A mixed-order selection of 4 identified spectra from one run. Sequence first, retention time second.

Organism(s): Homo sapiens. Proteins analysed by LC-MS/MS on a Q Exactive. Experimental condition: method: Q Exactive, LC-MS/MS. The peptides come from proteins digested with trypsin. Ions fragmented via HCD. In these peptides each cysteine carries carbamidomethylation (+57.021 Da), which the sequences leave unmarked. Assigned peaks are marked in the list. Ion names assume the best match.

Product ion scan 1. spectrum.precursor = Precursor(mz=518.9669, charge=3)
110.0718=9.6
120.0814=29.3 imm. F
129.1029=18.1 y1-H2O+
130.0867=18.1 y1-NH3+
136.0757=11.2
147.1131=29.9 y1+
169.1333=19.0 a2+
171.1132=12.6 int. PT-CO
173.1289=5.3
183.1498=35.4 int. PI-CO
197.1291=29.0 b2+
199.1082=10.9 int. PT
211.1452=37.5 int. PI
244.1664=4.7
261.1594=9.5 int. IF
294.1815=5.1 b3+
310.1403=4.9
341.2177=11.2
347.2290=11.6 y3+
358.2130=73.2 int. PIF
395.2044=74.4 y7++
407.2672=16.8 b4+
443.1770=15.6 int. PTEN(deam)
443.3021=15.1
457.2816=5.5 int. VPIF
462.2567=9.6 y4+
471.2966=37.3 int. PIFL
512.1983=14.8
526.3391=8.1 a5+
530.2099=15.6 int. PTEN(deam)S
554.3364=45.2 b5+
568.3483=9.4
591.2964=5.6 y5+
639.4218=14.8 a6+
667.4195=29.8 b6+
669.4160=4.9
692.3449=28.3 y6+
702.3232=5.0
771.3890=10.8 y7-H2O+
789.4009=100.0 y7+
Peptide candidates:
#1 PVPIFLVPTEN(deam)SIK | 0.99
Eluted at 190.8 min

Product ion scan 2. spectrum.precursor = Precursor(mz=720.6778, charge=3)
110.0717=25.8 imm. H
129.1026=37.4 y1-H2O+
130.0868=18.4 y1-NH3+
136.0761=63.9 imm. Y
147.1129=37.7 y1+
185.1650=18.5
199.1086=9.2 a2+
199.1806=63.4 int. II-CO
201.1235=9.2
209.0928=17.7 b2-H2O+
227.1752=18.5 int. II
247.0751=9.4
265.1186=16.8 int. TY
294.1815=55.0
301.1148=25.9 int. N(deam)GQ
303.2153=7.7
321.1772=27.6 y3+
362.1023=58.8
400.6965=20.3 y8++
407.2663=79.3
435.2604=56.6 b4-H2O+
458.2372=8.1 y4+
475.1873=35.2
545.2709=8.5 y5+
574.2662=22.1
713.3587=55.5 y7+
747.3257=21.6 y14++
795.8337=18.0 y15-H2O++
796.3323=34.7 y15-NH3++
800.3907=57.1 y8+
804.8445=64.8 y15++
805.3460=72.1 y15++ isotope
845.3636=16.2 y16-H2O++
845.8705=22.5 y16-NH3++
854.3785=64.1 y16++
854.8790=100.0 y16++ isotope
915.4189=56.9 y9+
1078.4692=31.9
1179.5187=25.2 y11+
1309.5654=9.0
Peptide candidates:
#1 EPIIVN(deam)GQETYDSPASHSSK | 0.98
Eluted at 78.5 min

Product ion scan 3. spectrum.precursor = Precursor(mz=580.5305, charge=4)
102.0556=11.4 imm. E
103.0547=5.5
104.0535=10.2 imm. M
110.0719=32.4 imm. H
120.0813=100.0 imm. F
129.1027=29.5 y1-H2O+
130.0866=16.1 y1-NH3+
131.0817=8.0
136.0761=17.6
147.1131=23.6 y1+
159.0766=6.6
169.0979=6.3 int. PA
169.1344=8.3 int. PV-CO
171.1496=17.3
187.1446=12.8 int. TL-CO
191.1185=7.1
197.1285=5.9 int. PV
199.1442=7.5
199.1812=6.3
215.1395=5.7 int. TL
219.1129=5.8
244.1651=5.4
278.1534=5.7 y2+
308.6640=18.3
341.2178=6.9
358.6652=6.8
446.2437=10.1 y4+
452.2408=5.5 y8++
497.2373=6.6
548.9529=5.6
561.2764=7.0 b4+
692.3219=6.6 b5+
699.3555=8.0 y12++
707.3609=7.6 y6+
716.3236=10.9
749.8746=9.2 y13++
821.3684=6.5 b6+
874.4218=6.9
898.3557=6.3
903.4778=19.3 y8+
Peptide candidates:
#1 FQREMETLEDHPVFNPAMK | 0.99
Eluted at 117.4 min

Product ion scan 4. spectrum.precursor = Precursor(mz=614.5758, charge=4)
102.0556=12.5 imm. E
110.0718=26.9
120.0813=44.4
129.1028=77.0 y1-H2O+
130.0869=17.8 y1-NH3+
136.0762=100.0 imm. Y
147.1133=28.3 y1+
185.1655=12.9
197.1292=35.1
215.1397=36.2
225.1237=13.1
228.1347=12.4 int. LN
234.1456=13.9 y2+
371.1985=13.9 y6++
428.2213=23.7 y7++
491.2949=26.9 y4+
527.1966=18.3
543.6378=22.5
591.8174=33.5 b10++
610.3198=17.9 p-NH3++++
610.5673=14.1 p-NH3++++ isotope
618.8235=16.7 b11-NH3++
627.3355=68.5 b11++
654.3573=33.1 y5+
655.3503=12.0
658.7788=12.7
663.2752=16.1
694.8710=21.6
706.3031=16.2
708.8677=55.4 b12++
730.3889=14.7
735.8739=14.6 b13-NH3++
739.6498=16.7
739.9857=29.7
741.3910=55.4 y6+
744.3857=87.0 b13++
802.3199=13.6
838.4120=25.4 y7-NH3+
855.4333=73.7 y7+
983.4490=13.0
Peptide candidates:
#1 KLNIARNEQDAYAINSYTRSK | 0.99
Eluted at 81.0 min